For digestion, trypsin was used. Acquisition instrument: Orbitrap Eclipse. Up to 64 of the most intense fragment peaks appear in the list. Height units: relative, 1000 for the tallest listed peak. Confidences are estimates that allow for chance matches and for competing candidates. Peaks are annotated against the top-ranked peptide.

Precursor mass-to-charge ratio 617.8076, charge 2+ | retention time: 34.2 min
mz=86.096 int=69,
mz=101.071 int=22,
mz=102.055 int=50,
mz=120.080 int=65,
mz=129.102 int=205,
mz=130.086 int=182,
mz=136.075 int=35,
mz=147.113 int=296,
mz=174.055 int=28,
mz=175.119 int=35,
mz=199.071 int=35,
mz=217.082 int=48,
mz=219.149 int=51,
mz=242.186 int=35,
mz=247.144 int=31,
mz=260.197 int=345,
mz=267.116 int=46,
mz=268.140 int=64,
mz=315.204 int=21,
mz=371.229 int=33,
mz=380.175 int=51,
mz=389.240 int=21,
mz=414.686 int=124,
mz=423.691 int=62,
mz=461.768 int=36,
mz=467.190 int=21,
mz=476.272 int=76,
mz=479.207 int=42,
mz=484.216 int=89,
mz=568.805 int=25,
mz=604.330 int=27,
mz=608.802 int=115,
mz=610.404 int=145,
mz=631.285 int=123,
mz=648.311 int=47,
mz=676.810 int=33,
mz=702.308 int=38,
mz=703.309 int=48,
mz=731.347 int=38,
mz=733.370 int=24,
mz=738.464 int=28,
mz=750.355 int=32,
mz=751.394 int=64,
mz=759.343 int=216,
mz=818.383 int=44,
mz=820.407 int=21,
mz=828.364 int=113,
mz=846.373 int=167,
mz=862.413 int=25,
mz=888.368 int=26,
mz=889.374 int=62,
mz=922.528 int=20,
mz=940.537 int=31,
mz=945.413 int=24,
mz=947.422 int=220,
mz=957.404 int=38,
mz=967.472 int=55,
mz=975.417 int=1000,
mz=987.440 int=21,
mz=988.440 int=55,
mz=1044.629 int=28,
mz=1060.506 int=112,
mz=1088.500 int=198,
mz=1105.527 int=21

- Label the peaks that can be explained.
  147.113: y1
260.197: y2
389.240: y3
476.272: y4
604.330: y5
751.394: y6
967.472: y8
268.140: b2
484.216: b4
631.285: b5
759.343: b6
380.175: b6++
846.373: b7
423.691: b7++
975.417: b8
1088.500: b9
129.102: y1-H2O
130.086: y1-NH3
242.186: y2-H2O
371.229: y3-H2O
467.190: b4-NH3
828.364: b7-H2O
414.686: b7-H2O++
957.404: b8-H2O
479.207: b8-H2O++
731.347: a6
818.383: a7
947.422: a8
1060.506: a9
608.802: precursor-H2O++
199.071: internal-SE-H2O
217.082: internal-SE
86.096: immonium L/I
101.071: immonium Q
102.055: immonium E
120.080: immonium F

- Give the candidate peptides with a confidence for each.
  1. (-17.03)-QRSEFQSEIK 0.99

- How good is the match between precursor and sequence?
  A theoretical m/z of 617.8068 puts the error at +1.4 ppm.

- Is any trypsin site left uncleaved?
  Yes, 1; the enzyme did not cut after R2.